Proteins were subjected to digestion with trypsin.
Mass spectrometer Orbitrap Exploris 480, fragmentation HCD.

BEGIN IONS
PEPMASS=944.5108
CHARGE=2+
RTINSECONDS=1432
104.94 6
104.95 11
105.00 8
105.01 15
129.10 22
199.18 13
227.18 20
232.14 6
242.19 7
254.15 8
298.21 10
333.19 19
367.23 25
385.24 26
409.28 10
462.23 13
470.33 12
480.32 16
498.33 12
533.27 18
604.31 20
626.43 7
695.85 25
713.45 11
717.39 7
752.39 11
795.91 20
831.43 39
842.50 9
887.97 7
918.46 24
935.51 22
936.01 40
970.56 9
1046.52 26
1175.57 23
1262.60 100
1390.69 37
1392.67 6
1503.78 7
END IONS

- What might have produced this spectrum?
  LLASLKSEQSNLAAETGR 99%

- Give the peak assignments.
  199.18  a2
227.18  b2
232.14  y2
242.19  int(LK)
298.21  b3
333.19  y3
367.23  b4-H2O
385.24  b4
462.23  y4
470.33  a5
480.32  b5-H2O
498.33  b5
533.27  y5
604.31  y6
626.43  b6
695.85  y13 2+
713.45  b7
717.39  y7
752.39  y14 2+
795.91  y15 2+
831.43  y8
842.50  b8
887.97  y17 2+
918.46  y9
935.51  parent-H2O 2+
936.01  parent-NH3 2+
970.56  b9
1046.52  y10
1175.57  y11
1262.60  y12
1390.69  y13
1503.78  y14

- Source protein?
  Dihydroorotate dehydrogenase (quinone) (pyrD, B2UNA2), residues 197 to 214.

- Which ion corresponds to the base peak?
  Ion: y12. m/z: 1262.60. Corresponds to the last 12 residues (SEQSNLAAETGR), charge 1+.

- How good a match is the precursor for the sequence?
  Since the calculated m/z is 944.5104, the error works out to +0.5 ppm.